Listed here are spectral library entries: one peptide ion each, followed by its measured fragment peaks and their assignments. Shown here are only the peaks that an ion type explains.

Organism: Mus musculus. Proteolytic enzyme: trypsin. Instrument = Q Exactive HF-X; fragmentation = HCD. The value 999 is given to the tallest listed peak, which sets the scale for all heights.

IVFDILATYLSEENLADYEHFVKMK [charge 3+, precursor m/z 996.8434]
213.160	999	b2
475.256	757	b4
588.336	301	b5
590.280	761	y9-NH3++
789.446	212	y6
1081.552	547	y8
1109.030	401	y18++
1144.556	874	y19++
1201.104	543	y20++
1267.627	488	y10
1380.688	296	y11
1388.698	444	y23++
1494.750	328	b13
1623.776	247	y13
1839.881	421	y15
1952.949	189	y16
Posterior probability: 99%

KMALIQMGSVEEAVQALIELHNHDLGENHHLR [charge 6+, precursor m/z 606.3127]
252.109	123	int(HN)
259.092	251	int(EE)
276.102	125	int(MGS)
288.203	190	y2
299.173	222	int(AVQ)
312.118	138	int(EEA-H2O)
316.168	147	int(MAL)
330.131	309	int(EEA)
343.208	122	b6++
425.263	258	y3
444.265	904	b4
488.259	269	y8++
557.349	999	b5
562.319	219	y4
673.346	359	y17+++
685.408	635	b6
739.855	405	y12++
796.393	357	y13++
796.895	400	y13++ M+1
852.413	298	y14-NH3++
860.916	512	y14++
917.460	654	y15++
974.004	515	y16++
1009.520	519	y17++
1065.037	344	y18-NH3++
1073.548	363	y18++
1123.081	95	y19++
1137.602	96	b21-H2O++
1227.599	197	y10
1317.643	46	b12
1341.629	182	y11
1478.700	70	y12
Posterior probability: 99%